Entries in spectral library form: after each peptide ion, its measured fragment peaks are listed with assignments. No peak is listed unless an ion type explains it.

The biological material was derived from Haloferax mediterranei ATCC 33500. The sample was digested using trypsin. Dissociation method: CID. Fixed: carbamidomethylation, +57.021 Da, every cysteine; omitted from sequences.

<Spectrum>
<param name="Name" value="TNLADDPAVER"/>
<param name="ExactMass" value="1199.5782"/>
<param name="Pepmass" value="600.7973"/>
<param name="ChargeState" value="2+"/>
<mzs>70.064 72.080 84.045 175.118 188.100 216.097 304.161 329.182 382.206 383.188 515.240 571.318 592.274 630.285 686.339 801.375 872.409 985.507</mzs>
<intensities>151 185 195 112 107 1000 154 412 109 245 132 765 215 155 211 493 407 191</intensities>
<label>"imm(P)" "imm(V)" "imm(E-H2O)" "y_1" "a_2" "b_2" "y_2" "b_3" "b_4-H2O" "b_4-NH3" "b_5" "y_5" "precursor-NH3^2" "b_6" "y_6" "y_7" "y_8" "y_9"</label>
</Spectrum>
Certainty: confident, 99%